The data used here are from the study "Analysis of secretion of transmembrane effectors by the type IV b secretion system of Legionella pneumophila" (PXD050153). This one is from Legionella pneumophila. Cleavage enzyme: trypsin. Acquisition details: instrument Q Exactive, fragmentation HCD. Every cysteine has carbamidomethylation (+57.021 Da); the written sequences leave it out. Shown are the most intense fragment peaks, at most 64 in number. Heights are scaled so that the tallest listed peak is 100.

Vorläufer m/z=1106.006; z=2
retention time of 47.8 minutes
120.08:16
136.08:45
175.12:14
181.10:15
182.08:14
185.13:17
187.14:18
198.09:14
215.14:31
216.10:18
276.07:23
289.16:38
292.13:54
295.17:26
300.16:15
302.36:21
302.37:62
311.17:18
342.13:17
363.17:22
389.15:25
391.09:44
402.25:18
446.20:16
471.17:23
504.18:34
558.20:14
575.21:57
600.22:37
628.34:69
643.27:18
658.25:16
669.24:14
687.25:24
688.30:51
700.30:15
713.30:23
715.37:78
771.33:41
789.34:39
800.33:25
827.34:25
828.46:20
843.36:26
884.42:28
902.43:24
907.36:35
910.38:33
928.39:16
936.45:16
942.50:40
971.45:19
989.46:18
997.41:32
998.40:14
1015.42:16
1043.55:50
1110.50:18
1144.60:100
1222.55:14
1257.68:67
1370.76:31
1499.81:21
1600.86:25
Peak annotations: y1 +Y at 182.08; y2 +L at 295.17; y10 at 1222.55; b2 +AL at 185.13; b3 +D at 300.16; b5 +CD at 575.21; b6 +I at 688.30; b7 +T at 789.34; b8 +L at 902.43; b9 +S at 989.46; b7-H2O at 771.33; b8-H2O at 884.42; b9-H2O at 971.45; int(PDE) at 342.13; int(LDC) at 389.15; int(DCD) at 391.09; int(PDEE) at 471.17; int(LDCD) at 504.18; int(PDEEE) at 600.22; int(PDEEEL) at 713.30; immonium Y at 136.08
Rank 1: ALDCDITLSPDEEELNTLY
Assignment confidence: secure, 99%
Molecular formula: C94H147N21O38S; Share of listed intensity explained: 33%; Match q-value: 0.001; Measured neutral mass: 2209.997 Da; Order not shown by the fragments: A1-L2, C4-D5, P10-T17